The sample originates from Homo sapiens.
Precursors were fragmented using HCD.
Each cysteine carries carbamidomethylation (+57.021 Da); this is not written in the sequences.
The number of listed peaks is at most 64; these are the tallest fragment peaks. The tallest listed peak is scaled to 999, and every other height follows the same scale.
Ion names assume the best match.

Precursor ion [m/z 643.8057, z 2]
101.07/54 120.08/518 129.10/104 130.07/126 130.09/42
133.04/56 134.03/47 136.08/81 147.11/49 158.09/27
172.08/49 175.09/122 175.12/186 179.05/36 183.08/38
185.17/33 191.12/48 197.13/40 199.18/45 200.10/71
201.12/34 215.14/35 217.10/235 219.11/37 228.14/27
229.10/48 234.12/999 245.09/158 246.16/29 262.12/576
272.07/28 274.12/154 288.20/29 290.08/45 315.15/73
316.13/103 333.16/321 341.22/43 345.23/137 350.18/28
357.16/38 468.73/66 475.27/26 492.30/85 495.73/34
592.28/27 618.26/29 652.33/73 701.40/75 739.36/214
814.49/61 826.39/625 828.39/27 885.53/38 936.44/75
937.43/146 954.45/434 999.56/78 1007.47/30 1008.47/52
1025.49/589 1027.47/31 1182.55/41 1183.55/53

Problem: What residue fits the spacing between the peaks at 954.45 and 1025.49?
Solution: The separation is 71.04, consistent with alanine (A) at residue mass 71.04.

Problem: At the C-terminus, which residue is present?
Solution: Arginine, written R.

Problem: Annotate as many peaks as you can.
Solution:
175.12 y(1) +R
288.20 y(2) +L
345.23 y(3) +G
492.30 y(4) +F
652.33 y(5) +C
739.36 y(6) +S
826.39 y(7) +S
954.45 y(8) +Q
1025.49 y(9) +A
262.12 b(2) +NF
333.16 b(3) +A
158.09 y(1)-NH3
475.27 y(4)-NH3
936.44 y(8)-H2O
937.43 y(8)-NH3
468.73 y(8)-H2O++
1007.47 y(9)-H2O
1008.47 y(9)-NH3
245.09 b(2)-NH3
315.15 b(3)-H2O
316.13 b(3)-NH3
234.12 a(2)
191.12 int. FA-CO
200.10 int. AQ
219.11 int. FA
101.07 Imm-Q
120.08 Imm-F
133.04 Imm-C(cam)

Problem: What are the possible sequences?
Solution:
1. NFAQSSCFGLR [0.99]

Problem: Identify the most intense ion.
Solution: m/z 234.12 is identified as a(2), representing the first 2 residues (NF), charge 1+, minus CO.

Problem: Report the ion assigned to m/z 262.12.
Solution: The ion observed at m/z 262.12 is b(2). It represents the first 2 residues (NF), charge 1+.